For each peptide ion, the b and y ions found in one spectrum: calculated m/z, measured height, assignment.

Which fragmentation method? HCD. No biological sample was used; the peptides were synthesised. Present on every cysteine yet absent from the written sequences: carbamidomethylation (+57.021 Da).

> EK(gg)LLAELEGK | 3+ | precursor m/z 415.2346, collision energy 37
147.113	22	y1+
204.134	100	y2+
223.634	2	y4++
333.177	37	y3+
372.188	25	b2+
446.261	47	y4+
485.272	28	b3+
575.304	22	y5+
598.356	5	b4+
646.341	31	y6+
669.393	5	b5+
759.425	6	y7+

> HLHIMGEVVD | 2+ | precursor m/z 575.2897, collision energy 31
134.045	5	y1+
233.113	37	y2+
251.150	5	b2+
316.671	2	b5++
345.181	7	b6++
388.209	7	b3+
409.703	100	b7++
459.237	65	b8++
501.293	10	b4+
508.771	5	b9++
632.334	11	b5+
689.355	4	b6+
818.398	75	b7+
917.466	68	b8+
1016.535	2	b9+

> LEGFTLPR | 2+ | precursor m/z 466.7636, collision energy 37
175.119	11	y1+
243.134	21	b2+
272.172	26	y2+
300.155	8	b3+
385.256	9	y3+
486.303	30	y4+
633.372	10	y5+
690.393	100	y6+
819.436	30	y7+

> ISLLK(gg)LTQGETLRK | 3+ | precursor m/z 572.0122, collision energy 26
147.113	2	y1+
201.123	18	b2+
314.207	4	b3+
352.208	2	y6++
416.238	3	y7++
427.292	2	b4+
442.284	1	b7++
466.762	6	y8++
517.346	4	y4+
523.304	11	y9++
644.373	33	y10++
646.388	2	y5+
669.429	4	b5+
700.915	42	y11++
703.410	12	y6+
757.457	69	y12++
782.513	3	b6+
784.462	3	b13++
800.973	100	y13++
831.468	5	y7+
932.516	4	y8+
1045.600	3	y9+

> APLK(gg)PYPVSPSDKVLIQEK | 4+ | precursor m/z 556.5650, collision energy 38
147.113	30	y1+
169.097	40	b2+
276.155	25	y2+
282.181	14	b3+
392.721	14	b6++
404.214	35	y3+
429.276	5	y7++
441.248	18	b7++
517.298	45	y4+
524.319	43	b4+
530.306	20	y9++
578.832	78	y10++
621.372	12	b5+
622.348	100	y11++
630.382	58	y5+
671.882	15	y12++
720.409	39	y13++
729.451	44	y6+
784.435	76	b6+
801.940	5	y14++
857.545	24	y7+
881.488	6	b7+
972.572	19	y8+
1059.604	29	y9+
1156.657	37	y10+
1243.689	22	y11+

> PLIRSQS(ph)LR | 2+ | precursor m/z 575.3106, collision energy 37
175.119	100	y1+
211.144	59	b2+
288.203	53	y2+
324.228	6	b3+
480.329	14	b4+
567.361	5	b5+
695.420	8	b6+